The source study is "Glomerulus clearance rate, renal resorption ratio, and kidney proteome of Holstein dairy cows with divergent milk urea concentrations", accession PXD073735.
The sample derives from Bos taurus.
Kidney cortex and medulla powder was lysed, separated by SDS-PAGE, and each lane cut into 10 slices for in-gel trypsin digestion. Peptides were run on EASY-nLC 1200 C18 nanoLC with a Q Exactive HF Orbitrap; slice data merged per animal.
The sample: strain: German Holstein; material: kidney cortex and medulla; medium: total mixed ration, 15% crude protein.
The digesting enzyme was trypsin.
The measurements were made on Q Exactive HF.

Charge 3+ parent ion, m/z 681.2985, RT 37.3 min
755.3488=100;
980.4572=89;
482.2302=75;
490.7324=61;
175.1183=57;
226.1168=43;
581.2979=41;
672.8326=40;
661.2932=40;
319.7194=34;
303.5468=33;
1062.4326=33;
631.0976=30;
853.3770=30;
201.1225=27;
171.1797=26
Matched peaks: 175.1183 [y1], 482.2302 [y4], 581.2979 [y5], 755.3488 [y6], 980.4572 [y8], 490.7324 [y8²⁺], 1062.4326 [b11], 226.1168 [internal-PQ]
Matches:
#1 DGTAGAHFM[Oxidation]ASPQC[Propionamide]VGYSR (fairly high)
Chemical formula: C85H128N26O29S2; Calculated monoisotopic mass: 2040.8782 Da; Mass error: -2.2 ppm; Bonds covered: 5 of 18; Residues the ladder does not order: D1-S11, P12-Q13, G16-S18